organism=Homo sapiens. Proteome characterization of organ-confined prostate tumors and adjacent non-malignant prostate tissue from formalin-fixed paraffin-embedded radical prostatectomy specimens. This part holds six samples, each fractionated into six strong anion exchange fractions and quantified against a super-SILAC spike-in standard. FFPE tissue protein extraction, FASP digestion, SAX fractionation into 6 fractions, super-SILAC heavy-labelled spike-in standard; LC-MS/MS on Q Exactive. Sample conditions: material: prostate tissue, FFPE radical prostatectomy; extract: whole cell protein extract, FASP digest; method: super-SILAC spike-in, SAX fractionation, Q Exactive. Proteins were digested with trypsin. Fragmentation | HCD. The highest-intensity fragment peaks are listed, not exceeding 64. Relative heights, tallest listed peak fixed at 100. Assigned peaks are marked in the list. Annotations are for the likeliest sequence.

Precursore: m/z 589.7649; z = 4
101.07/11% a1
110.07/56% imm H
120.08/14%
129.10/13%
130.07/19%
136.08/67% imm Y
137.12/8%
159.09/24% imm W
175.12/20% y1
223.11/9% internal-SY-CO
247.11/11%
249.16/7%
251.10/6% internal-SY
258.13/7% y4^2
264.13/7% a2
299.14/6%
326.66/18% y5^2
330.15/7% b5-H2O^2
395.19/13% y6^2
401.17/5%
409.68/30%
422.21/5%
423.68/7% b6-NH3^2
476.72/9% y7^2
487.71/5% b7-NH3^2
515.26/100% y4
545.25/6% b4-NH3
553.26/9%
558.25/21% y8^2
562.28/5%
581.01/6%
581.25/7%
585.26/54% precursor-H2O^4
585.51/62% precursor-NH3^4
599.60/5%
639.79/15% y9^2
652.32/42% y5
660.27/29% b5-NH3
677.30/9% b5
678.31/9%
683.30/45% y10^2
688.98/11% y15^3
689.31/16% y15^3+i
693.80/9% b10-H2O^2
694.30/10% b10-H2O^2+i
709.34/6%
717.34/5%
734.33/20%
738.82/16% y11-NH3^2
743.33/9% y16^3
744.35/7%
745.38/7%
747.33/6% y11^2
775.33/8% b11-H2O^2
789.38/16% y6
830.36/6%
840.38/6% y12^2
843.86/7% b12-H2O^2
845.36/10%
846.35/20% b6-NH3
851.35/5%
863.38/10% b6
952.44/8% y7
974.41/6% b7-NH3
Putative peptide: QYNRDWQSYYYHHPQDR, 99%
Molecular formula: C106H138N32O31; Theoretical neutral mass: 2355.0206 Da; Precursor error: +4.2 ppm; Explained intensity: 78%; Bond coverage: 12 of 16; Taxon: Homo sapiens; Observed mass: 2355.030 Da; Order taken from the database: N3-D5, P14-D16
Likely co-fragmented peptide: HQGVMVGMGQKDSYVGDEAQSK (4+), giving b4 422.21, b5 553.26, y5 562.28, b7 709.34, y7 734.33